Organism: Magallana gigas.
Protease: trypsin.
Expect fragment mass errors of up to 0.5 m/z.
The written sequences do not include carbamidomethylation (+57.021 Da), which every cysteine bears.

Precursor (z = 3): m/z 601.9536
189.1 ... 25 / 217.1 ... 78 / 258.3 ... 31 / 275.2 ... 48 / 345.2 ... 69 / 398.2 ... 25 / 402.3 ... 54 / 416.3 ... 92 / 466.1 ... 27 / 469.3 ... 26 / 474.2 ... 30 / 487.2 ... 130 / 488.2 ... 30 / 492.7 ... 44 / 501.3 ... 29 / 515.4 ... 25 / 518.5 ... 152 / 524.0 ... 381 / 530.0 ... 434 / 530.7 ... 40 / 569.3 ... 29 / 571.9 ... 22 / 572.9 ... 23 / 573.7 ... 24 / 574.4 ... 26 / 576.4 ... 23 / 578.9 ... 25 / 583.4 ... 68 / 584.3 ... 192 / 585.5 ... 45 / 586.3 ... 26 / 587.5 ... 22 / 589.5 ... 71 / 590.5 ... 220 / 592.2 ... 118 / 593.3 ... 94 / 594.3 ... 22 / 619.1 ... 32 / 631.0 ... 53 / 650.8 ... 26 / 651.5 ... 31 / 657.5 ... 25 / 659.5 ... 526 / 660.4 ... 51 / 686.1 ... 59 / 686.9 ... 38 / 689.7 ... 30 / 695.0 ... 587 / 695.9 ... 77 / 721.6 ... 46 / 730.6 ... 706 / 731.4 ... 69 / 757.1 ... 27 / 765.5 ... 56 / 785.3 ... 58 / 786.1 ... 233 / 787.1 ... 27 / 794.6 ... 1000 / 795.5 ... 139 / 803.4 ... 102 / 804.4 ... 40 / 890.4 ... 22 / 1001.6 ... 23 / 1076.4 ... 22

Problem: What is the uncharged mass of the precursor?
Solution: 1802.839 Da; that is (m/z − 1.00728) times 3.

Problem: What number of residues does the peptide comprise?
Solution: The peptide has 17 residues.

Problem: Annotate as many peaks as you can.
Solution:
189.1  a(2)
217.1  b(2)
275.2  y(2)
345.2  b(3)
398.2  b(4)-H2O
402.3  y(7)^2+
416.3  b(4)
469.3  b(5)-H2O
487.2  b(5)
488.2  b(5) isotope
518.5  y(4)
530.0  y(15)^3+
631.0  y(11)^2+
659.5  y(12)^2+
695.0  y(13)^2+
730.6  y(14)^2+
765.5  b(15)^2+
786.1  y(15)-NH3^2+
794.6  y(15)^2+
803.4  y(7)
804.4  y(7) isotope
1001.6  b(10)

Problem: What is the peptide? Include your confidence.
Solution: SEQAAGNTNKPTSQDQK
Confidence: almost certain

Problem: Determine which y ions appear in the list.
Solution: y2, y4, y7, y11, y12, y13, y14 and y15.